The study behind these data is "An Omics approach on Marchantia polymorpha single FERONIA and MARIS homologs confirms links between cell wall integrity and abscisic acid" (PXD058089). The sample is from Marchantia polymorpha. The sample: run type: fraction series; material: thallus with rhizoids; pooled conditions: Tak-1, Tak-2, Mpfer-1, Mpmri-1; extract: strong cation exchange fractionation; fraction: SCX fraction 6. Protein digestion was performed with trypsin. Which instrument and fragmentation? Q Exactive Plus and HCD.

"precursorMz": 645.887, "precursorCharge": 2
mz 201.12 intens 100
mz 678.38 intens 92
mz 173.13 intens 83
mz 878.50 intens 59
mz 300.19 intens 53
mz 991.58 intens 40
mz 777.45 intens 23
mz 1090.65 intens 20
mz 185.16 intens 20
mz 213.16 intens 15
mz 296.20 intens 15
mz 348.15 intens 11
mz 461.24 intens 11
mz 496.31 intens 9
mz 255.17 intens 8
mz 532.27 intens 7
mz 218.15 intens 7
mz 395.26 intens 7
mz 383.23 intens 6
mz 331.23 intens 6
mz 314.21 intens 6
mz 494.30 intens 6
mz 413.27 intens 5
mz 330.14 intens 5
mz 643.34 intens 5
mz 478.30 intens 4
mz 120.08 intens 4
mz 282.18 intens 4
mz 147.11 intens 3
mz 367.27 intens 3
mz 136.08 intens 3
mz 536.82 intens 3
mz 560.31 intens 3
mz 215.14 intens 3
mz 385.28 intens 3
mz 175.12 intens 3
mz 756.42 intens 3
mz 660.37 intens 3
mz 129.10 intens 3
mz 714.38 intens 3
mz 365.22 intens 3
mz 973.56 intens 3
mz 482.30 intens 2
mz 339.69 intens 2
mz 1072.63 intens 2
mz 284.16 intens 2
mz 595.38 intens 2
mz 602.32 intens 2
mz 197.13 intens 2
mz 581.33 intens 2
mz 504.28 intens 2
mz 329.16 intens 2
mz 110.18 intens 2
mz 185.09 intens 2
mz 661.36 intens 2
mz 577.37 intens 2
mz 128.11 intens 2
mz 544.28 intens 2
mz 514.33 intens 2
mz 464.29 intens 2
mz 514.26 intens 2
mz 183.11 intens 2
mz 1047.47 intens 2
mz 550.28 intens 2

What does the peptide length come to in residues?
12 amino acid residues.

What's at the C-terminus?
Lysine, i.e. K.

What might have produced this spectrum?
- SIVLTVPSYIAK [99%]

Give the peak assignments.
{"y(1)-H2O": 129.10, "imm Y": 136.08, "y(1)": 147.11, "a(2)": 173.13, "b(2)-H2O": 183.11, "int PS": 185.09, "int IV-CO": 185.16, "int VP": 197.13, "b(2)": 201.12, "int IV": 213.16, "int LT": 215.14, "y(2)": 218.15, "b(3)-H2O": 282.18, "int VPS": 284.16, "b(3)": 300.19, "y(3)-NH3": 314.21, "int PSY-H2O": 330.14, "y(3)": 331.23, "y(6)++": 339.69, "int PSY": 348.15, "a(4)": 385.28, "b(4)-H2O": 395.26, "b(4)": 413.27, "int PSYI": 461.24, "y(4)": 494.30, "b(5)-H2O": 496.31, "b(5)": 514.33, "int PSYIA": 532.27, "y(10)-H2O++": 536.82, "y(5)": 581.33, "b(6)-H2O": 595.38, "y(6)-H2O": 660.37, "y(6)-NH3": 661.36, "y(6)": 678.38, "y(7)": 777.45, "y(8)": 878.50, "y(9)-H2O": 973.56, "y(9)": 991.58, "y(10)-H2O": 1072.63, "y(10)": 1090.65}

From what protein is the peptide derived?
Amine oxidase domain-containing protein (AXG93_3040s1110, A0A176W104), residues 357 to 368; it is shared, with other genes numbering 1.